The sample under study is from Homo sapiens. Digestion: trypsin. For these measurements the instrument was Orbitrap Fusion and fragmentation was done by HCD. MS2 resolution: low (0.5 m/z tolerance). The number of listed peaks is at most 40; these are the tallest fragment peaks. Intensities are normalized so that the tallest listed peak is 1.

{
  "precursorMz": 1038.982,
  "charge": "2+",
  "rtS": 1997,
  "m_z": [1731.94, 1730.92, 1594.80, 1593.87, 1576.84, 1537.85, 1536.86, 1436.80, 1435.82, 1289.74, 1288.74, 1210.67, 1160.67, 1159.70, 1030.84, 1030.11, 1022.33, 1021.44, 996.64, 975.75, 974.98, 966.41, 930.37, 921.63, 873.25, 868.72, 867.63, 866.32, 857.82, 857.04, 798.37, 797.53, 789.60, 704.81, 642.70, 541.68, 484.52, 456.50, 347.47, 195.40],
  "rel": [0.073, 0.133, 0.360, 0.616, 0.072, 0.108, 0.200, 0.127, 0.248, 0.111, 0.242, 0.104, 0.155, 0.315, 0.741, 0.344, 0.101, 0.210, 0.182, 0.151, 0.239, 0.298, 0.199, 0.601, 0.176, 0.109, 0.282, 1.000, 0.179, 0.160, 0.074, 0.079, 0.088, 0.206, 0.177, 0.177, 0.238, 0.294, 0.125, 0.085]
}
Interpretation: FAQHGTFEYEYSQRWK
Match confidence: 0.99
Also possible: none in contention
Modifications: none
Matched intensity: 67%
Cleavages seen: 10 of 15
Taxon: Homo sapiens
Measured neutral mass: 2075.949 Da
Residues whose order the peaks leave open: F1-A2, Y11-R14, W15-K16
Annotated peaks: 347.47 b3, 456.50 a4, 484.52 b4, 541.68 b9++, 789.60 b7, 797.53 y12++, 857.04 y13-H2O++, 866.32 y13++, 867.63 y6, 868.72 y6 13C, 873.25 b14++, 930.37 y14++, 996.64 y7, 1030.11 precursor-H2O++, 1159.70 y8, 1160.67 y8 13C, 1210.67 b10, 1288.74 y9, 1289.74 y9 13C, 1435.82 y10, 1436.80 y10 13C, 1536.86 y11, 1537.85 y11 13C, 1576.84 y12-NH3, 1593.87 y12, 1594.80 y12 13C, 1730.92 y13, 1731.94 y13 13C